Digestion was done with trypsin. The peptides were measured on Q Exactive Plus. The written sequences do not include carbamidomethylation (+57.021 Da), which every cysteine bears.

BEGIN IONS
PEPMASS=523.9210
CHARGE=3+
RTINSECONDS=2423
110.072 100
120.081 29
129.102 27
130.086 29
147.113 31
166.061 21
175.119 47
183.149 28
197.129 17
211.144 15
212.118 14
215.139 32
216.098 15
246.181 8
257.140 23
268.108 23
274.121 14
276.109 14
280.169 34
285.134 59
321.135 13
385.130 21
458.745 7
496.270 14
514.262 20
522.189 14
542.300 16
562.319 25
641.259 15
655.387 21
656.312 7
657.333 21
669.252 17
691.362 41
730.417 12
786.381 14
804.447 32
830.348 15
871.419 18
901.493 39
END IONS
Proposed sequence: FHSCHPLETTNVK
Posterior probability: 99%
PTMs: only the fixed ones
Molecular formula: C68H104N20O21S
Monoisotopic mass: 1568.7406 Da
Precursor mass error: +0.4 ppm
Cleavages seen: 7 of 12
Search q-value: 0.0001
Measured neutral mass: 1568.741 Da
Residues whose order the peaks leave open: F1-H2, S3-H5, T9-N11
Explained peaks: y1 +K at 147.113; y2 +V at 246.181; y5 +TTN at 562.319; y6 +E at 691.362; y7 +L at 804.447; y8 +P at 901.493; b2 +FH at 285.134; b5 +SCH at 669.252; y1-H2O at 129.102; y1-NH3 at 130.086; a2 at 257.140; a5 at 641.259; int. PL-CO at 183.149; int. PL at 211.144; int. TN at 216.098; int. HSC at 385.130; int. HSCH at 522.189; imm. H at 110.072; imm. F at 120.081